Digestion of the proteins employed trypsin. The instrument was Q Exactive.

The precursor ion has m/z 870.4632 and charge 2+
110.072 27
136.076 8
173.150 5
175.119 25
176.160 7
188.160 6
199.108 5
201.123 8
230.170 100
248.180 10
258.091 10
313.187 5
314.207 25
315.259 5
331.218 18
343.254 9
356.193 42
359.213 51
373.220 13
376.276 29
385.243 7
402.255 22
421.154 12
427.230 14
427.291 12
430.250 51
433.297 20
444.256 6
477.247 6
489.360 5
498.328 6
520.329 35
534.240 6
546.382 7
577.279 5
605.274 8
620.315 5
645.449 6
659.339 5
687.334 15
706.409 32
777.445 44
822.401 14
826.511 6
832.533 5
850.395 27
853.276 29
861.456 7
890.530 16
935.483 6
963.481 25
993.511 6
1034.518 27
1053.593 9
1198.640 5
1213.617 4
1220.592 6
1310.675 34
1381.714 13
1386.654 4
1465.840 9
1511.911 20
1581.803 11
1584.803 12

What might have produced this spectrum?
(tmt)-EAPC(cam)YIAWSGK(tmt)
How sure: 99%

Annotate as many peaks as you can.
136.076 imm(Y), 230.170 tag ion, 258.091 int PC(cam), 331.218 a1, 359.213 b1, 376.276 y1, 402.255 a2, 421.154 int PC(cam)Y, 430.250 b2, 433.297 y2, 520.329 y3, 534.240 int PC(cam)YI, 605.274 int PC(cam)YIA, 659.339 a4, 687.334 b4, 706.409 y4, 777.445 y5, 822.401 a5, 850.395 b5, 861.456 precursor-H2O++, 890.530 y6, 935.483 a6, 963.481 b6, 1034.518 b7, 1053.593 y7, 1213.617 y8, 1220.592 b8, 1310.675 y9, 1381.714 y10

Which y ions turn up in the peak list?
y1, y2, y3, y4, y5, y6, y7, y8, y9 and y10.